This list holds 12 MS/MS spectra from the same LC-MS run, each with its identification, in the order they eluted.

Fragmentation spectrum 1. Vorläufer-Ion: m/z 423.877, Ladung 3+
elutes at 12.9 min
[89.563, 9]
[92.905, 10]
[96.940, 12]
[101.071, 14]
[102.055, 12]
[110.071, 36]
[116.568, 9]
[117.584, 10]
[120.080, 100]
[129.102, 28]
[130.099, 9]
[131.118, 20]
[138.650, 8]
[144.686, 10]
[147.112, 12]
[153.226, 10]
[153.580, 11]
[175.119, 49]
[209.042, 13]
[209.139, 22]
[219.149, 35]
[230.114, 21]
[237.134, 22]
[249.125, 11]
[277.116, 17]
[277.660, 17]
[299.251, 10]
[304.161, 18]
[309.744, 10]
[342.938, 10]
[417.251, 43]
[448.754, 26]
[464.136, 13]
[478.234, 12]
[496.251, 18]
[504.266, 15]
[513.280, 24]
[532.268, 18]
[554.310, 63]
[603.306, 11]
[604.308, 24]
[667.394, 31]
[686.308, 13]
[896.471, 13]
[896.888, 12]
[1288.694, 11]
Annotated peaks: 175.119 -> y1 +R, 304.161 -> y2 +E, 532.268 -> y4 +DL, 237.134 -> b2 +HV, 496.251 -> b5 +TTG, 686.308 -> y6-NH3, 209.139 -> a2, 230.114 -> int(TGA), 102.055 -> E immonium, 110.071 -> H immonium
Proposed peptides:
1. HVTTGAGNDLER	99%
Backbone bonds with an ion: 5 of 11
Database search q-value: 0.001
Protein match: ATP-dependent zinc metalloprotease FtsH (ftsH, A0A0K2GB75)
Position in protein: 484-495

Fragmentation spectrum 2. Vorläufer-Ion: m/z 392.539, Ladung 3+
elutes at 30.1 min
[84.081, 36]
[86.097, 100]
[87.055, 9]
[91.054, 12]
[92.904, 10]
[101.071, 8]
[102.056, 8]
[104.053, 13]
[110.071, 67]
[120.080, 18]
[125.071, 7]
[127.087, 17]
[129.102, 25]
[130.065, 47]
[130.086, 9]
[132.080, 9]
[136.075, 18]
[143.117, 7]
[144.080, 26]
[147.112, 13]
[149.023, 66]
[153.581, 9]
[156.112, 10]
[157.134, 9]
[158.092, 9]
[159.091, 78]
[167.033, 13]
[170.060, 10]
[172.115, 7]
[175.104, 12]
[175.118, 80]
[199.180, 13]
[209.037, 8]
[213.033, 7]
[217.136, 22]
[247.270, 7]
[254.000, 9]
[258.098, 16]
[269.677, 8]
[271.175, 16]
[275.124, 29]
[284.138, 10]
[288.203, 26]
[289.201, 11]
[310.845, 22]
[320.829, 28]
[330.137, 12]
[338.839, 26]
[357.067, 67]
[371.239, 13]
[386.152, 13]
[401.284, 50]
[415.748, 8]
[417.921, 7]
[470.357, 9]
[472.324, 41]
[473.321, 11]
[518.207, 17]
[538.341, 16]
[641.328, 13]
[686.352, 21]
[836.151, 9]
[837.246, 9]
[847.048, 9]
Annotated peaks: 175.118 -> y1 +R, 288.203 -> y2 +I, 401.284 -> y3 +L, 472.324 -> y4 +A, 275.124 -> b2 +HH, 518.207 -> b4 +EN, 158.092 -> y1-NH3, 271.175 -> y2-NH3, 386.152 -> b3-H2O, 86.097 -> L/I immonium, 87.055 -> N immonium, 102.056 -> E immonium, 110.071 -> H immonium, 159.091 -> W immonium
Proposed peptides:
1. HHENWALIR	99%
Backbone bonds with an ion: 6 of 8
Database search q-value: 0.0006
Protein match: HipA-like C-terminal domain-containing protein (NITMOv2_1462, A0A0K2GAI4)
Position in protein: 169-177

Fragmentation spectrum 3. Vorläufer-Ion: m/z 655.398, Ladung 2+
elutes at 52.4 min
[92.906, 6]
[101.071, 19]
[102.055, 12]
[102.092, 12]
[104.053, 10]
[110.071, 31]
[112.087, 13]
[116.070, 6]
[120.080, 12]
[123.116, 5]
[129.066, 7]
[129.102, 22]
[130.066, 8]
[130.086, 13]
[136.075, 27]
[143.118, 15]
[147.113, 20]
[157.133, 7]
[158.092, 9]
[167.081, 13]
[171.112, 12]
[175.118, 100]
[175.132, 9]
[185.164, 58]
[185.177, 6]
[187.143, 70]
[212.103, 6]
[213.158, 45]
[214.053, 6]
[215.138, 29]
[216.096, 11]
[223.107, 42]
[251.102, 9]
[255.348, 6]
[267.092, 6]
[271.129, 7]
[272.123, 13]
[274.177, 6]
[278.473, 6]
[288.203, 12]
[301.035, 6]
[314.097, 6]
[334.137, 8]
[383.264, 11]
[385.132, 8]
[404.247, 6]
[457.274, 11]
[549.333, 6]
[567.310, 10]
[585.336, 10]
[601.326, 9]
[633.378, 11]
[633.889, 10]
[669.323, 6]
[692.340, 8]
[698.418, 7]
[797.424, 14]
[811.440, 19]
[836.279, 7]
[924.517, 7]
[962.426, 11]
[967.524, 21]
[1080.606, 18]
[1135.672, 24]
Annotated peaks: 175.118 -> y1 +R, 601.326 -> y5, 213.158 -> b2 +LV, 383.264 -> b4 +LG, 1135.672 -> b11, 158.092 -> y1-NH3, 797.424 -> y7-NH3, 967.524 -> y9-NH3, 1080.606 -> y10-NH3, 185.164 -> a2, 112.087 -> R-NH3 immonium
Proposed peptides:
1. LVLGIGRPLTDR	90%
Backbone bonds with an ion: 4 of 11
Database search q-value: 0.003
Protein match: Molybdopterin-synthase adenylyltransferase (thiF, A0A0K2GCY6)
Position in protein: 211-222

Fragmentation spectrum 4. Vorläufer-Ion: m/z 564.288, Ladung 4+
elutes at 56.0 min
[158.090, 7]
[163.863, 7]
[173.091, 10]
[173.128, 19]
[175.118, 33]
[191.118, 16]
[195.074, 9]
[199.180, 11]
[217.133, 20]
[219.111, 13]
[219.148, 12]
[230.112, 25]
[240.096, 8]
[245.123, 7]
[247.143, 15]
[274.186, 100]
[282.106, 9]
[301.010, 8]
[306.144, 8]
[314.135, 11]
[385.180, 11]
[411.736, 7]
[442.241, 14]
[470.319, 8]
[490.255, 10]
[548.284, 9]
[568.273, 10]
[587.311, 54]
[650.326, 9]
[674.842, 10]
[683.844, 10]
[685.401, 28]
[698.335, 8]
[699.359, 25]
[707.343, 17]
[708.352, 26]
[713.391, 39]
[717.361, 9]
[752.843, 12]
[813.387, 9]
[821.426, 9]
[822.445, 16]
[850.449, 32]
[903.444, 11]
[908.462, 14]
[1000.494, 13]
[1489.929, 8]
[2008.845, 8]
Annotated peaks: 175.118 -> y1 +R, 274.186 -> y2 +V, 490.255 -> y4 +TD, 587.311 -> y5 +P, 442.241 -> b4, 713.391 -> b7 +LSA, 850.449 -> b8 +H, 158.090 -> y1-NH3, 707.343 -> y6-NH3, 683.844 -> b13-NH3++, 685.401 -> a7, 314.135 -> int(PTD)
Proposed peptides:
1. GRLDLSAHPFTTSFHPTDVR	90%
Backbone bonds with an ion: 7 of 19
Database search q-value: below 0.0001
Protein match: Metal-dependent carboxypeptidase (NITMOv2_0918, A0A0K2G9S9)
Position in protein: 236-255

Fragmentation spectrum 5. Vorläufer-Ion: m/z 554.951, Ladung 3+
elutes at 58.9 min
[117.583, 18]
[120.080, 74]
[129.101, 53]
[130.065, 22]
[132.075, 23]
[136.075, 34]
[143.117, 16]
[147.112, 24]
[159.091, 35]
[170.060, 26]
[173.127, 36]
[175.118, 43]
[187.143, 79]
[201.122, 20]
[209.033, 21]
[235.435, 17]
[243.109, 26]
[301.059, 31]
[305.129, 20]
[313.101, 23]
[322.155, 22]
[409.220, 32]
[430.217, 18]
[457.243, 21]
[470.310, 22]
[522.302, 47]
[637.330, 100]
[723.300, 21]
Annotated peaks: 175.118 -> y1 +R, 409.220 -> y3 +AY, 522.302 -> y4 +I, 637.330 -> y5 +D, 457.243 -> b4, 187.143 -> a2, 136.075 -> Y immonium
Proposed peptides:
1. TLNQVENQVDIAYR	90%
Backbone bonds with an ion: 5 of 13
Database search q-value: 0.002
Protein match: Putative Outer membrane protein TolC (NITMOv2_2412, A0A0K2GDZ7)
Position in protein: 350-363

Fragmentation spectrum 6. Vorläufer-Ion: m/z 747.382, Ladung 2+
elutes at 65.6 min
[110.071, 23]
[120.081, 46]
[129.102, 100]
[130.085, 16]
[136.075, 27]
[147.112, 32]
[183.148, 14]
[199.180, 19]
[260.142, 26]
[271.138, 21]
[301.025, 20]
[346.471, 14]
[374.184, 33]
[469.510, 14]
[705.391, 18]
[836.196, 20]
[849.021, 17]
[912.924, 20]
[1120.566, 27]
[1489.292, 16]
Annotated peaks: 147.112 -> y1 +K, 705.391 -> y6, 1120.566 -> y10, 260.142 -> b2 +MK, 374.184 -> b3 +N, 129.102 -> y1-H2O, 130.085 -> y1-NH3, 120.081 -> F immonium
Proposed peptides:
1. MKNPFGNMSNILK	90%
Backbone bonds with an ion: 4 of 12
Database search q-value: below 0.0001
Protein match: Nucleoid-associated protein NITMOv2_0205 (ybaB, A0A0K2G6T8)
Position in protein: 1-13

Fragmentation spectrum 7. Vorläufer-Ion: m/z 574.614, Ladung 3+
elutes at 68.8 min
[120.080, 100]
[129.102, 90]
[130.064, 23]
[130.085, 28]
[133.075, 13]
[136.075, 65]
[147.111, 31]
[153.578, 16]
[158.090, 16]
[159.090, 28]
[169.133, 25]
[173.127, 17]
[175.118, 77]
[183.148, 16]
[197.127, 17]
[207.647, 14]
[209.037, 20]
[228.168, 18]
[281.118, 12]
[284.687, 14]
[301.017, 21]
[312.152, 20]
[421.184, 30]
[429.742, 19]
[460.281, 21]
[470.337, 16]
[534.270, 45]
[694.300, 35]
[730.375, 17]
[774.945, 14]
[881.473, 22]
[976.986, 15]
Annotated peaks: 175.118 -> y1 +R, 421.184 -> y3 +MD, 534.270 -> y4 +L, 694.300 -> y5 +C(+57.02), 228.168 -> b2 +VK, 881.473 -> b9, 158.090 -> y1-NH3, 312.152 -> int(PVD), 120.080 -> F immonium
Proposed peptides:
1. VKIPVDGGDFC(+57.02)LMDR	90%
Backbone bonds with an ion: 6 of 14
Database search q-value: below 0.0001
Protein match: Putative enzyme (NITMOv2_3378, A0A0K2GFN1)
Position in protein: 153-167

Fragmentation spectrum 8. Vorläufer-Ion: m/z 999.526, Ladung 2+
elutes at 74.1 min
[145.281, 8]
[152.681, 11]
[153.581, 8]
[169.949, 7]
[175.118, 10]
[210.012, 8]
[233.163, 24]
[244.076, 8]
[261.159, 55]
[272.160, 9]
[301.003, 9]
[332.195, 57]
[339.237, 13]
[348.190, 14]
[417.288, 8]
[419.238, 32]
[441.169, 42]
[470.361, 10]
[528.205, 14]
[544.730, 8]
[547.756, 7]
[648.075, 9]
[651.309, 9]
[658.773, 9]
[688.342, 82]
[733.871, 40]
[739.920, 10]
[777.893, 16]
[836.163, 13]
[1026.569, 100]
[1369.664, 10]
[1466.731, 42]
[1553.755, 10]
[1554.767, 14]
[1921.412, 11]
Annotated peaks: 175.118 -> y1 +R, 419.238 -> y3 +MI, 688.342 -> y6 +PGD, 1026.569 -> y9 +PLK, 1466.731 -> y15, 733.871 -> y15++, 1553.755 -> y16 +S, 261.159 -> b2 +FL, 332.195 -> b3 +A, 233.163 -> a2, 272.160 -> int(ALS), 339.237 -> int(PLK), 441.169 -> int(PGGGGD), 1554.767 -> y16 isotope
Proposed peptides:
1. FLALSPGGGGDPLKPGDMIR	90%
Backbone bonds with an ion: 8 of 19
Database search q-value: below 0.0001
Protein match: Putative ABC transporter, periplasmic binding component, ATP-dependent toluene efflux transporter (yrbD, A0A0K2G8H8)
Position in protein: 107-126

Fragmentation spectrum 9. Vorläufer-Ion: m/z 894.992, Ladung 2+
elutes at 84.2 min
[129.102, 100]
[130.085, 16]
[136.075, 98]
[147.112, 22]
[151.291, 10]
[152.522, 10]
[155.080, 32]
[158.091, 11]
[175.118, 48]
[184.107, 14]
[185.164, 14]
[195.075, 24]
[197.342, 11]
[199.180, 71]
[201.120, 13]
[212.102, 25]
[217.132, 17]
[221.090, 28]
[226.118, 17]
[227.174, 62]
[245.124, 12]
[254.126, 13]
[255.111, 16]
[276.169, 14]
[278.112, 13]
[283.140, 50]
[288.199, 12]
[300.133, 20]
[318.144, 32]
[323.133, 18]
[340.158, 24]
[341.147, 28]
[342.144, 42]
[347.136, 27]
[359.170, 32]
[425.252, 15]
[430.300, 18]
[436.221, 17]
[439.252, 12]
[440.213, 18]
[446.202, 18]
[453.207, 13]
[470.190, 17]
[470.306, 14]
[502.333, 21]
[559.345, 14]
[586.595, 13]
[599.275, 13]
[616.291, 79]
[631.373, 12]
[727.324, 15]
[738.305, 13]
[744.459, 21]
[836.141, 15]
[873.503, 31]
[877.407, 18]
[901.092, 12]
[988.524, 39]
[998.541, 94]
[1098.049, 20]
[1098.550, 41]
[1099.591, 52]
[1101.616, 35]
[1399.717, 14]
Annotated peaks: 147.112 -> y1 +K, 430.300 -> y4 +GLL, 559.345 -> y5 +E, 998.541 -> y9, 1099.591 -> y10 +T, 1399.717 -> y14, 227.174 -> b2 +IL, 129.102 -> y1-H2O, 130.085 -> y1-NH3, 199.180 -> a2, 278.112 -> int(YGG), 440.213 -> int(PENV), 136.075 -> Y immonium
Proposed peptides:
1. ILYGGSVTPENVEGLLK	90%
Backbone bonds with an ion: 7 of 16
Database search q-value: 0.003
Protein match: Triosephosphate isomerase (tpiA, A0A0K2G987)
Position in protein: 209-225

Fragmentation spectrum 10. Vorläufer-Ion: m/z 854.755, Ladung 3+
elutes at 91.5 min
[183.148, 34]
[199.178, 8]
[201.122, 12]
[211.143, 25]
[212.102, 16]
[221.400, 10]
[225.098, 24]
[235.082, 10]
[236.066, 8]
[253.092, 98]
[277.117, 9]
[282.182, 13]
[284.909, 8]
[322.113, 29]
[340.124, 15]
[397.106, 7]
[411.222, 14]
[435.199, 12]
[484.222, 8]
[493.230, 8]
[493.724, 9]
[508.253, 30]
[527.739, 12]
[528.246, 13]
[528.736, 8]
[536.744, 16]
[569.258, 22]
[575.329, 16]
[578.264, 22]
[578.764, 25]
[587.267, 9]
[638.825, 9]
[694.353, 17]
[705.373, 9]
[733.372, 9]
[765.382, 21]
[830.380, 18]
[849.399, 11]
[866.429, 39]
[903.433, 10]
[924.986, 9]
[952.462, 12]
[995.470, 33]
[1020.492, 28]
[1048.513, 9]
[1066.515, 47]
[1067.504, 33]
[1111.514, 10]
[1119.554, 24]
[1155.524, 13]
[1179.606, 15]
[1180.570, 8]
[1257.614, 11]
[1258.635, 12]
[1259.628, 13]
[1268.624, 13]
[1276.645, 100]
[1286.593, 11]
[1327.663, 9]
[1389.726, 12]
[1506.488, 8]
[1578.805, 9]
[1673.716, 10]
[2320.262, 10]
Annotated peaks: 508.253 -> y4, 694.353 -> y6 +SV, 765.382 -> y7 +A, 866.429 -> y8 +T, 995.470 -> y9 +E, 1066.515 -> y10 +A, 1179.606 -> y11 +L, 1276.645 -> y12 +P, 638.825 -> y12++, 1389.726 -> y13 +L, 253.092 -> b2 +DH, 340.124 -> b3 +S, 493.230 -> b8++, 536.744 -> b9++ +S, 587.267 -> b10++ +T, 1286.593 -> b11 +L, 849.399 -> y8-NH3, 1048.513 -> y10-H2O, 1258.635 -> y12-H2O, 1259.628 -> y12-NH3, 235.082 -> b2-H2O, 322.113 -> b3-H2O, 435.199 -> b4-H2O, 830.380 -> b7-H2O, 484.222 -> b8-H2O++, 527.739 -> b9-H2O++, 1155.524 -> b10-H2O, 578.264 -> b10-H2O++, 1268.624 -> b11-H2O, 225.098 -> a2, 183.148 -> int(LP-CO), 201.122 -> int(SI), 211.143 -> int(LP), 282.182 -> int(PLA), 411.222 -> int(PLAE), 528.246 -> b9-H2O++ isotope, 578.764 -> b10-H2O++ isotope
Proposed peptides:
1. DHSIFTFHSTLPLAETASVFGER	99%
Backbone bonds with an ion: 13 of 22
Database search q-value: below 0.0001
Protein match: Putative Oligoendopeptidase F (NITMOv2_3603, A0A0K2GGB6)
Position in protein: 409-431

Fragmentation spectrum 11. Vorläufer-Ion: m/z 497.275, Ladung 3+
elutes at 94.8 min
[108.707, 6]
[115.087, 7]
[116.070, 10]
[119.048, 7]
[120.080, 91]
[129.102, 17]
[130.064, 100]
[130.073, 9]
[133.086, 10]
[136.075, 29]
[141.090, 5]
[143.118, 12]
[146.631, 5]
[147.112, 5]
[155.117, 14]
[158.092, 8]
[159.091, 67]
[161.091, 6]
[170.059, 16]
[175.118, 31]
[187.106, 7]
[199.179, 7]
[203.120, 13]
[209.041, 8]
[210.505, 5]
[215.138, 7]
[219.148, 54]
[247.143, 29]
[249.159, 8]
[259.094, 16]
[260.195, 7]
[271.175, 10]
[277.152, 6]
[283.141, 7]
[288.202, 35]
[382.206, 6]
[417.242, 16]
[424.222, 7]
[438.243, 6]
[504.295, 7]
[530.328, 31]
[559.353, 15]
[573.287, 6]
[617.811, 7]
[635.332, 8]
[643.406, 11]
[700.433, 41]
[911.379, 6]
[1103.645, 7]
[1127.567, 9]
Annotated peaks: 175.118 -> y1 +R, 288.202 -> y2 +L, 417.242 -> y3 +E, 530.328 -> y4 +L, 643.406 -> y5 +L, 700.433 -> y6 +G, 382.206 -> y10+++, 247.143 -> b2 +FV, 158.092 -> y1-NH3, 271.175 -> y2-NH3, 1127.567 -> y10-NH3, 219.148 -> a2, 187.106 -> int(VS), 120.080 -> F immonium, 159.091 -> W immonium
Proposed peptides:
1. FVVSNGWGLLELR	99%
Backbone bonds with an ion: 8 of 12
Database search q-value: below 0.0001
Protein match: ABC-type transport system, ATPase component (NITMOv2_1175, A0A0K2G9F7)
Position in protein: 278-290

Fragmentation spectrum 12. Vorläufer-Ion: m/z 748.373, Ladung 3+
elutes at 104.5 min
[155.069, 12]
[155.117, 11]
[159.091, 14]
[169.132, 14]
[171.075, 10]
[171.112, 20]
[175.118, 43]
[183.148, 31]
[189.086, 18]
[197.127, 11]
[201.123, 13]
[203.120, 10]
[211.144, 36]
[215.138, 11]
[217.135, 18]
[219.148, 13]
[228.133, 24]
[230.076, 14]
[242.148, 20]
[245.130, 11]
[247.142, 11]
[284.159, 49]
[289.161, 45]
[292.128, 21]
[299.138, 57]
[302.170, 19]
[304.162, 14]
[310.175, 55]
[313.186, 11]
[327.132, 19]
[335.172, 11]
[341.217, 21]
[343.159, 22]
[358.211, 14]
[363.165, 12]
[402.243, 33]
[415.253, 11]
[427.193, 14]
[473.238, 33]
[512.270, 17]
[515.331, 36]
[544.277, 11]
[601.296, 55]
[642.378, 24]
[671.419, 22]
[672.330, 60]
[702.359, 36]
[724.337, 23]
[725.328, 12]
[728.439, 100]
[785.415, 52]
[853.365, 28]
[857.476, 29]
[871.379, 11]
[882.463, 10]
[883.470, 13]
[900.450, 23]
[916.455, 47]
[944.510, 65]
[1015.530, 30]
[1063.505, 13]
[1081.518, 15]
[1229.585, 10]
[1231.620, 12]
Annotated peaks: 310.175 -> y2 +YK, 473.238 -> y3 +Y, 544.277 -> y4 +A, 601.296 -> y5 +G, 672.330 -> y6 +A, 785.415 -> y7 +L, 916.455 -> y8 +M, 1015.530 -> y9 +V, 327.132 -> b2 +YY, 871.379 -> b8, 1081.518 -> b10 +PL, 853.365 -> b8-H2O, 1063.505 -> b10-H2O, 299.138 -> a2, 242.148 -> int(LAG), 292.128 -> int(GAY), 313.186 -> int(LAGA), 358.211 -> int(PLF), 363.165 -> int(AGAY)
Proposed peptides:
1. YYGTVDATPLFVMLAGAYYK	99%
Backbone bonds with an ion: 11 of 19
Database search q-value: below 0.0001
Protein match: Putative Amylo-alpha-1,6-glucosidase (NITMOv2_2514, A0A0K2GEB6)
Position in protein: 365-384

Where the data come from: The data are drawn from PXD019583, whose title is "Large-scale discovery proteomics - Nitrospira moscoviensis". Species: Nitrospira moscoviensis. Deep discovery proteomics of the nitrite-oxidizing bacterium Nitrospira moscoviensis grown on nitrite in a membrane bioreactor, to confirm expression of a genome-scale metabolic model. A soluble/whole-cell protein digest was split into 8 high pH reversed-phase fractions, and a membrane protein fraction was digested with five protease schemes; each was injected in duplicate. Experimental condition: run type: fraction series; strain: M-1; genome: NZ_CP011801.1; material: cells; medium: NOB mineral salts medium with nitrite; setting: membrane bioreactor, steady state; extract: soluble protein fraction, high pH reversed-phase fractionated; fraction: high pH fraction 8. Proteins were digested with trypsin. The instrument used was Q Exactive.